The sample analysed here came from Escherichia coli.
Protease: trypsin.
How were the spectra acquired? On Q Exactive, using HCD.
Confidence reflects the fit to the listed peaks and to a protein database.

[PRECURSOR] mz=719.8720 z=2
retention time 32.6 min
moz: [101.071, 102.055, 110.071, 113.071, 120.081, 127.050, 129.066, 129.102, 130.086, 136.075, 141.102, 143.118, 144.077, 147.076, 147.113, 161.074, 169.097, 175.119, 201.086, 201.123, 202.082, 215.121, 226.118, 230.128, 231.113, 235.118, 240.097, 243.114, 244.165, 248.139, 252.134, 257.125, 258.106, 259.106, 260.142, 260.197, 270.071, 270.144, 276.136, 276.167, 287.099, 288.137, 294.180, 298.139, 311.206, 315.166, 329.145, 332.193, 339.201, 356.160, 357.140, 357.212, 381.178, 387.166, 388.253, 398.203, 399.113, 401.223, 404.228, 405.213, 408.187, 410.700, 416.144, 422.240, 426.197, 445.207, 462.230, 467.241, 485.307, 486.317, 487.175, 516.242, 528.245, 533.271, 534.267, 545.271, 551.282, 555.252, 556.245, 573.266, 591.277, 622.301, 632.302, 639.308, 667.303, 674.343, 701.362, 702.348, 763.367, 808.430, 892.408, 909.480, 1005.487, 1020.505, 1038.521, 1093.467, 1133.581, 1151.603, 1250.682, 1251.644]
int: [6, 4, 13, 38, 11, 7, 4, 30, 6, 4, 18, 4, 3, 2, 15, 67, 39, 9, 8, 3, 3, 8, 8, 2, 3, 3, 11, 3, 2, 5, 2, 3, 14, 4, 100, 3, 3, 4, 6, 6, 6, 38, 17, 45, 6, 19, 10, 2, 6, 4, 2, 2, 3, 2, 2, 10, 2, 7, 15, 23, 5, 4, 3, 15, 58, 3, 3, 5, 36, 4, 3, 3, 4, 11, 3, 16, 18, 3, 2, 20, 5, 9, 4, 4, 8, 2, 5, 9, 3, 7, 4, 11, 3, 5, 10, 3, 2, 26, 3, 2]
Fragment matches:
147.113 → y1 +K
260.197 → y2 +L
388.253 → y4 +GA
485.307 → y5 +P
808.430 → y8 +GEH
909.480 → y9 +T
1038.521 → y10 +E
1151.603 → y11 +L
1250.682 → y12 +V
288.137 → b2 +[+57.0215]-MV
401.223 → b3 +L
129.102 → y1-H2O
130.086 → y1-NH3
1020.505 → y10-H2O
161.074 → a1
260.142 → a2
226.118 → int(PGA)
339.201 → int(PGAL)
102.055 → immonium E
110.071 → immonium H
Peptide call: [+57.0215]-MVLETGEHPGALK (0.70); alternatively M[+57.0215]VLETGEHPGALK (0.10)
These differ only in where the modification sits.
Neutral mass: 1437.729 Da